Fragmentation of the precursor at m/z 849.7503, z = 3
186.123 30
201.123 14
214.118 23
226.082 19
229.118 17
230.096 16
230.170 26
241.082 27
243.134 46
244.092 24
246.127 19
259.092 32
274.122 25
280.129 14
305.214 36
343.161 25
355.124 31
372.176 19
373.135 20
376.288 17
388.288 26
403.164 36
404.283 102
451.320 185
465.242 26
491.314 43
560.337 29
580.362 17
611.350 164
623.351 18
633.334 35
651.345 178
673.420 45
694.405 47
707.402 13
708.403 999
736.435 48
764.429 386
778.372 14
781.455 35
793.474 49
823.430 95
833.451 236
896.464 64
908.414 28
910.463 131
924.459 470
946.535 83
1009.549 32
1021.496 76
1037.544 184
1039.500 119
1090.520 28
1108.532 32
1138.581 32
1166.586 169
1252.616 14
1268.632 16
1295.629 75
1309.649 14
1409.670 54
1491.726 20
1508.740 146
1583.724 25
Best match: [+304.2071]-VSC[+57.0215]LC[+57.0215]LEENVESDPC[+57.0215]K[+304.2071] [very strong]
Modifications: a TMTpro tag on the N-terminus, carbamidomethylation on C3, carbamidomethylation on C5, carbamidomethylation on C15 and a TMTpro tag on K16
Formula: C93[13C]14H177N23[15N]4O37S3
Monoisotopic mass: 2546.2312 Da
Error: -0.8 ppm
Explained intensity: 84%
Cleavages seen: 15 of 15
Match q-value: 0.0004
Order not shown by the fragments: none
Matched peaks:
mz,ion
186.123,int NV-CO
201.123,int VE-CO
214.118,int NV
226.082,int EN-H2O
229.118,int VE
241.082,int EE-H2O
243.134,int LE
244.092,int EN
246.127,int C[+57.0215]L-CO
259.092,int EE
274.122,int C[+57.0215]L
305.214,tag ion
343.161,int ENV
355.124,int EEN-H2O
372.176,int LEE
373.135,int EEN
376.288,a1
403.164,int C[+57.0215]LE
404.283,b1
451.320,y1
491.314,b2
611.350,y2
623.351,a3
633.334,b3-H2O
651.345,b3
708.403,y3
736.435,a4
764.429,b4
823.430,y4
896.464,a5
910.463,y5
924.459,b5
1009.549,a6
1021.496,y6-H2O
1037.544,b6
1039.500,y6
1138.581,y7
1166.586,b7
1252.616,y8
1295.629,b8
1409.670,b9
1491.726,b10-NH3
1508.740,b10

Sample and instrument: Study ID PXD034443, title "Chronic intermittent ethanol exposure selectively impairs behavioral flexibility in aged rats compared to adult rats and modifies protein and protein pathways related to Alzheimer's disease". The sample was prepared from Rattus norvegicus. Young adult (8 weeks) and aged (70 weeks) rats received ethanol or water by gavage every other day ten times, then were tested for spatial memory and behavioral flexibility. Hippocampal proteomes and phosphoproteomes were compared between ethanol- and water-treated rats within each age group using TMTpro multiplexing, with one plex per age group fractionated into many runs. The protease here was trypsin. For these measurements the instrument was Q Exactive HF.